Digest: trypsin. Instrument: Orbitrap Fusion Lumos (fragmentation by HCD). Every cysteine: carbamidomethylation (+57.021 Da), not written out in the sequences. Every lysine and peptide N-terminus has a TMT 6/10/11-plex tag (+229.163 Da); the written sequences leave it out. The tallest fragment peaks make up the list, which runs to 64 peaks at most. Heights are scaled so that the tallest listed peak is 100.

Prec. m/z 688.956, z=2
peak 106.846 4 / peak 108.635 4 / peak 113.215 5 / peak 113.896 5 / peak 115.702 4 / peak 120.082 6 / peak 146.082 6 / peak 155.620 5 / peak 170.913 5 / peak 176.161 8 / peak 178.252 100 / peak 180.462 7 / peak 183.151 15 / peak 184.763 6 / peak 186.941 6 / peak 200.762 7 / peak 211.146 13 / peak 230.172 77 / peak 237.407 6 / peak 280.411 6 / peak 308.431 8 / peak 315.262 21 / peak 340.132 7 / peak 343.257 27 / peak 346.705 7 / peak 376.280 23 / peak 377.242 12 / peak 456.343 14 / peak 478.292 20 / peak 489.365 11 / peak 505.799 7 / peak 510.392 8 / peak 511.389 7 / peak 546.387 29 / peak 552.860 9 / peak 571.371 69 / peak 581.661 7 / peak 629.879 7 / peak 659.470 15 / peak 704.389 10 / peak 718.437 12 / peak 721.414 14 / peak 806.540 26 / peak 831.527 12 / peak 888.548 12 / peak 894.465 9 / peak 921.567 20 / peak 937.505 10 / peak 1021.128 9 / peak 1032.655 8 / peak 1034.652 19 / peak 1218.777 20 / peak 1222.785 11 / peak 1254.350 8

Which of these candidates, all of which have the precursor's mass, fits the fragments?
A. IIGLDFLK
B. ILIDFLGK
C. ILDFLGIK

Answer: C

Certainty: very high, 99%
Peaks accounted for: 120.082 -> imm F, 230.172 -> cleaved tag, 315.262 -> a1, 343.257 -> b1, 376.280 -> y1, 456.343 -> b2, 489.365 -> y2, 546.387 -> y3, 571.371 -> b3, 659.470 -> y4, 718.437 -> b4, 806.540 -> y5, 831.527 -> b5, 888.548 -> b6, 921.567 -> y6, 1034.652 -> y7